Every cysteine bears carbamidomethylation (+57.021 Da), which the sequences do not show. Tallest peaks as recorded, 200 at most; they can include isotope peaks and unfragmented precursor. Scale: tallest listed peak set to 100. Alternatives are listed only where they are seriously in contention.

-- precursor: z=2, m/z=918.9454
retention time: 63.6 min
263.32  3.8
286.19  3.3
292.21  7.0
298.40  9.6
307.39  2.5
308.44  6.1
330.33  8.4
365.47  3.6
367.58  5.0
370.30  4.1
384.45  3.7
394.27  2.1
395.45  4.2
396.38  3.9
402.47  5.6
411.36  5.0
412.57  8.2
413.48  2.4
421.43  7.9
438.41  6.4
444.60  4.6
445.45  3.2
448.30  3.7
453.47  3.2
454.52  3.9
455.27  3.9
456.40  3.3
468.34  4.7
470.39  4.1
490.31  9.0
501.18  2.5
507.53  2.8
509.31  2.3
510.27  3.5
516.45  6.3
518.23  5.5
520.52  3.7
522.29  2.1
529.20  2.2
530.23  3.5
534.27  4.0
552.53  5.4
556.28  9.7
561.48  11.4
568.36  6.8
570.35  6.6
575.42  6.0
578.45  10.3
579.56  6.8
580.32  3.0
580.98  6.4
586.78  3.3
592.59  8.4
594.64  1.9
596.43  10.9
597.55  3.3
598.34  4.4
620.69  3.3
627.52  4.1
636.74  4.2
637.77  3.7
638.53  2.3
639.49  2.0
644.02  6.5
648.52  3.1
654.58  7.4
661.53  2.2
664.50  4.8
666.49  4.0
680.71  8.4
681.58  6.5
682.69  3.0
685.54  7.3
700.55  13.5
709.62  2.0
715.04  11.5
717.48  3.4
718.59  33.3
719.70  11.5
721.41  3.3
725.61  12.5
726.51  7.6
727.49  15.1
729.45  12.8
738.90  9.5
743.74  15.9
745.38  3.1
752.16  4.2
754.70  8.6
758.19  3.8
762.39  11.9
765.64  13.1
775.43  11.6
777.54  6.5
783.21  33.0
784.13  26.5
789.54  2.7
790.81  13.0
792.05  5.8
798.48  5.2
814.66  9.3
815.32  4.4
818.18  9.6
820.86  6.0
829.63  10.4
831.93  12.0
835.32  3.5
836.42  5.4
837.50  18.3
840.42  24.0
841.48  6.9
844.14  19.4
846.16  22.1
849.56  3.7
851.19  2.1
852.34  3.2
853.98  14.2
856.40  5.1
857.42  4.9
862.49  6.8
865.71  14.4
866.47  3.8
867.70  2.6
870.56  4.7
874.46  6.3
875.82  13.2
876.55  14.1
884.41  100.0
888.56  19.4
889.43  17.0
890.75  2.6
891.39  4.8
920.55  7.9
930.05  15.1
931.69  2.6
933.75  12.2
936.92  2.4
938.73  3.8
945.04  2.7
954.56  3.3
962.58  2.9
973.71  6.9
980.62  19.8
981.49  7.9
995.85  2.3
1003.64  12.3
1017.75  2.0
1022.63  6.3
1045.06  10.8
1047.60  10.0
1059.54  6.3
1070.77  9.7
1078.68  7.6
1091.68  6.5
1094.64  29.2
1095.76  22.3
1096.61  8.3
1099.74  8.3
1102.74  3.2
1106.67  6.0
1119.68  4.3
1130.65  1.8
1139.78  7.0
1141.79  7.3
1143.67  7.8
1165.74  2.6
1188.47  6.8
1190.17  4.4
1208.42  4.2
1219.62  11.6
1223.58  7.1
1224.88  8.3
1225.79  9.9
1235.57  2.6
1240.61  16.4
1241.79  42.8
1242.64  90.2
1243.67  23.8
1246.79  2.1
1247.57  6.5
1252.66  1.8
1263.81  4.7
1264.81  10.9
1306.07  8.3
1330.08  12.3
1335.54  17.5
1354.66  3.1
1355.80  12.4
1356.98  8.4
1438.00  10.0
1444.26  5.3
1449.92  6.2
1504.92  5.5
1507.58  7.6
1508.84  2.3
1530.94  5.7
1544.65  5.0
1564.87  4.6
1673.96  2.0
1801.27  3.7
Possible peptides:
1. ASNPLIFNDFGSGDAVGR 0.90
PTMs: none | Chemical formula: C80H121N23O27 | Mass error: -2.2 ppm | Intensity explained: 19% | Cleavages seen: 10 of 17 | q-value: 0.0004 | From protein: Sponge, isoform E (spg, Q9VAS8) | Position in protein: 1746-1763 | Order not shown by the fragments: A1-N3, G13-D14, A15-R18
Annotation: b4 370.30; y4-18 384.45; y4 402.47; b6-18 578.45; b6 596.43; b6 iso1 597.55; y7 661.53; y8-18 700.55; y8 718.59; y8 iso1 719.70; b7-18 725.61; b7 743.74; y15^2+ 783.21; a8 829.63; y9 865.71; y10 980.62; y10 iso1 981.49; y11 1094.64; y11 iso1 1095.76; b10-17 1102.74; b10 1119.68; y12 1241.79; b12-17 1246.79; b12 1263.81; y14-18 1449.92

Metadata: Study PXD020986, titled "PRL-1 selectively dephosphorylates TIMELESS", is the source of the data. Sample organism: Drosophila melanogaster. Sample details: strain: S2; material: cells, immunoprecipitated gel band. Cleavage enzyme: trypsin. How were the spectra acquired? On LTQ Orbitrap Elite, using CID. Low-resolution MS/MS; allow 0.5 m/z on fragment masses.